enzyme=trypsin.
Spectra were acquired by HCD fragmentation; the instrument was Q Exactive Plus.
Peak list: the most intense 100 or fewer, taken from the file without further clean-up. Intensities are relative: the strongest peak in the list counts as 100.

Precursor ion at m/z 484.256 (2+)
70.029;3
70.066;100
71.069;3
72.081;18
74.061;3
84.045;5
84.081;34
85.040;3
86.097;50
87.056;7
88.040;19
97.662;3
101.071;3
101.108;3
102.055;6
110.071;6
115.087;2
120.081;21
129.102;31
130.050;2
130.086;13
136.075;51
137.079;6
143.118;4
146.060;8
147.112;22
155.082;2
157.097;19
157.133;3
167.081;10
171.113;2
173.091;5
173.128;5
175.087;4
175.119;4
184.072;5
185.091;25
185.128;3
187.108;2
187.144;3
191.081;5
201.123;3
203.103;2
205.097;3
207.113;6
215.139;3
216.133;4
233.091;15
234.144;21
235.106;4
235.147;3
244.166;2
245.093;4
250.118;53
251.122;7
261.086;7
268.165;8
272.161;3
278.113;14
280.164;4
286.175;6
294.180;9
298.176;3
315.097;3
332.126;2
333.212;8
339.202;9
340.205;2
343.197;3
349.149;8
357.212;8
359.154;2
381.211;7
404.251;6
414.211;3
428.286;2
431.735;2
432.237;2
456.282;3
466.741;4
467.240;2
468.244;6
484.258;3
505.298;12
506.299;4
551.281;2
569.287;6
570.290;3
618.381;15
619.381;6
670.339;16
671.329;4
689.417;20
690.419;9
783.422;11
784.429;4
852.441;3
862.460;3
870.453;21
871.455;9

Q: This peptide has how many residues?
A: Number of residues: 9.

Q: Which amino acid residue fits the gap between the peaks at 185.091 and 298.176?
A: The gap equals 113.085 and corresponds to leucine or isoleucine (L/I), which has a residue mass of 113.084.

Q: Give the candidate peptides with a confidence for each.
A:
#1 PSITTSSFK (secure)

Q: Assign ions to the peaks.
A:
- 70.066: immonium P
- 71.069: immonium P isotope
- 74.061: immonium T
- 84.081: immonium K-NH3
- 86.097: immonium L/I
- 101.108: immonium K
- 120.081: immonium F
- 129.102: y1-H2O
- 130.086: y1-NH3
- 147.112: y1
- 157.097: a2
- 167.081: b2-H2O
- 185.091: b2
- 280.164: b3-H2O
- 294.180: y2
- 298.176: b3
- 381.211: y3
- 468.244: y4
- 484.258: prec^2+
- 551.281: y5-H2O
- 569.287: y5
- 570.290: y5 isotope
- 670.339: y6
- 783.422: y7
- 784.429: y7 isotope
- 852.441: y8-H2O
- 870.453: y8
- 871.455: y8 isotope